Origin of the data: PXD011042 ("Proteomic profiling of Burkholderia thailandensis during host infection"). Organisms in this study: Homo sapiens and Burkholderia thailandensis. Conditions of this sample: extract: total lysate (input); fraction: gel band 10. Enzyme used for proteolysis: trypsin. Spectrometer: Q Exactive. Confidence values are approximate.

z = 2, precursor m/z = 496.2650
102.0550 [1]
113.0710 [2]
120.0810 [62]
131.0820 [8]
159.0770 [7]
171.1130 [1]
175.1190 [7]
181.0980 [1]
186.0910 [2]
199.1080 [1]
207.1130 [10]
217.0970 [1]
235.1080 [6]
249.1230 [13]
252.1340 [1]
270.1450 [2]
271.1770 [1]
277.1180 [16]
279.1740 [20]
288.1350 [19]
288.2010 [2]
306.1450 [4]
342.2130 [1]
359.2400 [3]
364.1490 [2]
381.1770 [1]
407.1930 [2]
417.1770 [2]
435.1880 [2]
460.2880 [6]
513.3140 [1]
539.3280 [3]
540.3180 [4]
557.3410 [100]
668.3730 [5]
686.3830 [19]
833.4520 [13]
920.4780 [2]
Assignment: ASFEPTALR
Probability: 0.99
Alternative assignments: none
Formula: C44H70N12O14 | Error: +2.0 ppm | Explained intensity: 98% | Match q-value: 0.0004 | Measured neutral mass: 990.515 Da | Order not fixed by the main ion series: none
Identified fragments:
m/z 102.0550: E immonium
m/z 120.0810: F immonium
m/z 131.0820: a2
m/z 159.0770: b2
m/z 171.1130: internal PT-CO
m/z 175.1190: y1
m/z 181.0980: internal PT-H2O
m/z 199.1080: internal PT
m/z 207.1130: internal SF-CO
m/z 217.0970: internal SF-H2O
m/z 235.1080: internal SF
m/z 249.1230: internal FE-CO
m/z 252.1340: internal PTA-H2O
m/z 270.1450: internal PTA
m/z 271.1770: y2-NH3
m/z 277.1180: internal FE
m/z 279.1740: y5^2
m/z 288.1350: b3-H2O
m/z 288.2010: y2
m/z 306.1450: b3
m/z 342.2130: y3-NH3
m/z 359.2400: y3
m/z 364.1490: internal SFE
m/z 407.1930: a4
m/z 417.1770: b4-H2O
m/z 435.1880: b4
m/z 460.2880: y4
m/z 539.3280: y5-H2O
m/z 540.3180: y5-NH3
m/z 557.3410: y5
m/z 668.3730: y6-H2O
m/z 686.3830: y6
m/z 833.4520: y7
m/z 920.4780: y8